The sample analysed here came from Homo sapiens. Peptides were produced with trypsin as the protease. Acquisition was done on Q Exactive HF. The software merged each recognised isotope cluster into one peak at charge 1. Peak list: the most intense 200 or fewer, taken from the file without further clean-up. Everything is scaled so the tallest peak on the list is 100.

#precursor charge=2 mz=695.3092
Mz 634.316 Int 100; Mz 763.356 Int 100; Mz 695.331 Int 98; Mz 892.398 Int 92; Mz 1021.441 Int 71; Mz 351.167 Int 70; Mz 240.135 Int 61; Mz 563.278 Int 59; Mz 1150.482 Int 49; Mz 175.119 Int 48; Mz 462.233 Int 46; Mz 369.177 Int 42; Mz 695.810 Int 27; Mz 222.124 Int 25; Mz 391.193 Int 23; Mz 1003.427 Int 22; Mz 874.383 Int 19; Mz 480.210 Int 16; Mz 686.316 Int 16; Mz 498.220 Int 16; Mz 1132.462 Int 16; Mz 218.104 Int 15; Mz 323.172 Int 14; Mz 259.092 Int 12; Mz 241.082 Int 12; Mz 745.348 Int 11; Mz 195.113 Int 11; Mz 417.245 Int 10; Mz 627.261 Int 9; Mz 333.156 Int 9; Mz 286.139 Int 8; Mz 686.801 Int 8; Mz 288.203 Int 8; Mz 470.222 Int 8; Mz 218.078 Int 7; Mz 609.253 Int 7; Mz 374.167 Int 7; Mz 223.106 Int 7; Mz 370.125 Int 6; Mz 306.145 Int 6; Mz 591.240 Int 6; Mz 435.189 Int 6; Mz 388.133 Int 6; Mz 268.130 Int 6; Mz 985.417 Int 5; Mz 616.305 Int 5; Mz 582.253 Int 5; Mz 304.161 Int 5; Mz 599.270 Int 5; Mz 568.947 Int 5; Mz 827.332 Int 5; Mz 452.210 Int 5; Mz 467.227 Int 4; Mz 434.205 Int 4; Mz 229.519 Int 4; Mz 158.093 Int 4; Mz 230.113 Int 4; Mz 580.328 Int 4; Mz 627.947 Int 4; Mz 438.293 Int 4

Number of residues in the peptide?
Residue count: 12.

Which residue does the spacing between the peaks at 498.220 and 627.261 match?
Measured gap 129.041 versus residue mass 129.043: a match to glutamate (E).

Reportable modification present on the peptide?
Yes. The peptide carries the following: cyclisation to pyroglutamate on the N-terminus.

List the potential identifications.
1. [Gln->pyro-Glu]-QKEEEEATASER 0.99

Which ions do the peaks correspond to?
mz,ion
175.119,y1 +R
304.161,y2 +E
391.193,y3 +S
462.233,y4 +A
563.278,y5 +T
634.316,y6 +A
763.356,y7 +E
892.398,y8 +E
1021.441,y9 +E
1150.482,y10 +E
240.135,b2 +[Gln->pyro-Glu]-QK
369.177,b3 +E
498.220,b4 +E
627.261,b5 +E
158.093,y1-17
374.167,y3-17
616.305,y6-18
745.348,y7-18
874.383,y8-18
1003.427,y9-18
222.124,b2-18
223.106,b2-17
351.167,b3-18
480.210,b4-18
609.253,b5-18
470.222,a4
599.270,a5
686.801,precursor-17^2
241.082,int. EE-18
259.092,int. EE
370.125,int. EEE-18
388.133,int. EEE

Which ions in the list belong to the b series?
b2, b3, b4 and b5.

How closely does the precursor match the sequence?
theoretical_mz=695.3101; error=-1.2 ppm.